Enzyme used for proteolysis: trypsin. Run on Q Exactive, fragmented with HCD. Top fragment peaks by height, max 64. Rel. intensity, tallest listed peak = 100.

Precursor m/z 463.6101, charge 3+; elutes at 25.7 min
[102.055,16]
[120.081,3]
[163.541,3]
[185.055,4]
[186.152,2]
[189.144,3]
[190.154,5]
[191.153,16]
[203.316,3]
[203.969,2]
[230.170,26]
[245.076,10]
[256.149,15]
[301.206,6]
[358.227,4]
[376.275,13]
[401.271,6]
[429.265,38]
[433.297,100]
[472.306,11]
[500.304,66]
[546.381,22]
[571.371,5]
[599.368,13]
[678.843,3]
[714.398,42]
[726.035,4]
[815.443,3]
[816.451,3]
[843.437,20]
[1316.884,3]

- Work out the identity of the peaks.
  y2: 433.297
b4: 500.304
b6: 714.398
b3: 429.265
whole tag: 230.170
y3: 546.381
b7: 843.437
immonium E: 102.055
b5: 599.368
y1: 376.275
a4: 472.306
internal-DE: 245.076
a3: 401.271
b1: 301.206
b2: 358.227
a7: 815.443

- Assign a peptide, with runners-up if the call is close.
  [TMT6plex]-AGAAVDELGK[TMT6plex] (0.99)

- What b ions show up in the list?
  b1, b2, b3, b4, b5, b6 and b7.

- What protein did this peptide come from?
  Phosphatidylethanolamine-binding protein 1 (PEBP1, P30086), residues 30 to 39.